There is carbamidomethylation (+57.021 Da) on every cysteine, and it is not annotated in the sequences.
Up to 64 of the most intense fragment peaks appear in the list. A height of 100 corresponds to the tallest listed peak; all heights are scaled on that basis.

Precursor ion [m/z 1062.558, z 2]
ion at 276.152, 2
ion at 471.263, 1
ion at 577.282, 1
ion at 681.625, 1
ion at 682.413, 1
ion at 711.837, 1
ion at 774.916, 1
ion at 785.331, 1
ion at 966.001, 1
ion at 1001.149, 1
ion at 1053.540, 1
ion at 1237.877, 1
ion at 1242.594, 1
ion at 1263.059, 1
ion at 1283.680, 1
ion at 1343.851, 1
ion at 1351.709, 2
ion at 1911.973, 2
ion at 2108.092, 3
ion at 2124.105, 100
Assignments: 276.152 [y2 +EK]; 577.282 [y5 +TAE]; 785.331 [y7 +AD[Cation:Na]]; 1242.594 [y12]; 1911.973 [y18]; 682.413 [b6]; 1053.540 [precursor-H2O²⁺]; 2124.105 [precursor]
Leading candidate: LVLEQVVTSIASVADTAEEK plus a sodium ion in place of a proton (+21.982 Da), site not determined (40%)

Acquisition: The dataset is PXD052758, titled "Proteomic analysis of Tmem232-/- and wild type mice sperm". The sample derives from Mus musculus. The sample: material: sperm from caudal epididymis; time: 8 weeks old; multiplexed genotypes: Tmem232 knockout and wild type. Digestion of the proteins employed trypsin. Mass spectrometer used: timsTOF Pro. These are deconvoluted peaks, so an ion of higher charge, the precursor included, can appear at its 1+ m/z.